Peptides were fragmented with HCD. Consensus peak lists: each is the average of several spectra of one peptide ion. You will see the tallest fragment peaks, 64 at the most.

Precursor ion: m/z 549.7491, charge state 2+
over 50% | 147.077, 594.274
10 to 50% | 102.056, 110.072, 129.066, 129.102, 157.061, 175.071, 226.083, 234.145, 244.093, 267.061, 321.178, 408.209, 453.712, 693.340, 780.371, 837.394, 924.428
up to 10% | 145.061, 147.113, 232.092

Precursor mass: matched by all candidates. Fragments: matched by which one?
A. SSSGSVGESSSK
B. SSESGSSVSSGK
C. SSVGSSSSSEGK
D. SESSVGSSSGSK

A, which is SSSGSVGESSSK. Matches (b and y ions) = 10 for A, 3 for B, 4 for C and 2 for D.

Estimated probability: 99%
Peak identities:
imm(E): 102.056
y1-H2O: 129.102
int(SG): 145.061
a2: 147.077
y1: 147.113
b2-H2O: 157.061
b2: 175.071
int(SSG): 232.092
y2: 234.145
b3-H2O: 244.093
y3: 321.178
y4: 408.209
y10-H2O++: 453.712
y6: 594.274
y7: 693.340
y8: 780.371
y9: 837.394
y10: 924.428